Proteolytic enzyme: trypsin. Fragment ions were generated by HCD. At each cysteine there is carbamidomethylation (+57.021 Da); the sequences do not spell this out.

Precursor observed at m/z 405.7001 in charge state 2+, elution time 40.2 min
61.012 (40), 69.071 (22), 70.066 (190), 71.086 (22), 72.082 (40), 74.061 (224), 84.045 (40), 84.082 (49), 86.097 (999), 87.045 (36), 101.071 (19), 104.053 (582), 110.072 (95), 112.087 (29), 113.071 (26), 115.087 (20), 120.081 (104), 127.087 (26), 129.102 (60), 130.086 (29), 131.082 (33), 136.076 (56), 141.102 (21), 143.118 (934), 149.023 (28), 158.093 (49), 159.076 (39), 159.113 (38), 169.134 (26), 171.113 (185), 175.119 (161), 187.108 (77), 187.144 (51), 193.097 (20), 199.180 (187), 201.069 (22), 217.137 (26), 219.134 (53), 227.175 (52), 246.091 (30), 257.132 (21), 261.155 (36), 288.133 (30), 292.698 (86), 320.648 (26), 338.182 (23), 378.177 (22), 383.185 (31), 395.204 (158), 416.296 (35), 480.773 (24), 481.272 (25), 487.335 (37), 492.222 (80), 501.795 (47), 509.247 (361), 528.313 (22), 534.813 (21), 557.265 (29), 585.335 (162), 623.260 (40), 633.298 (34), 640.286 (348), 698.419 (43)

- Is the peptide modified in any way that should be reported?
  No.

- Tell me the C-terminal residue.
  It is arginine (R).

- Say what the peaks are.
  86.097 (immonium L/I); 104.053 (immonium M); 112.087 (immonium R-17); 136.076 (immonium Y); 143.118 (a2); 158.093 (y1-17); 171.113 (b2); 175.119 (y1); 246.091 (internal MN); 320.648 (y5^2+); 338.182 (y2); 378.177 (y3-17); 395.204 (y3); 492.222 (y4-17); 509.247 (y4); 623.260 (y5-17); 640.286 (y5)

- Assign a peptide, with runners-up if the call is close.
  {"GLMNGYR": "99%"}

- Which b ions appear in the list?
  b2.

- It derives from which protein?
  Caprin-1 (CAPRIN1, Q14444), residues 620 to 626.

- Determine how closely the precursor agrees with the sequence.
  The mass error is +0.3 ppm, as the calculated m/z is 405.7000.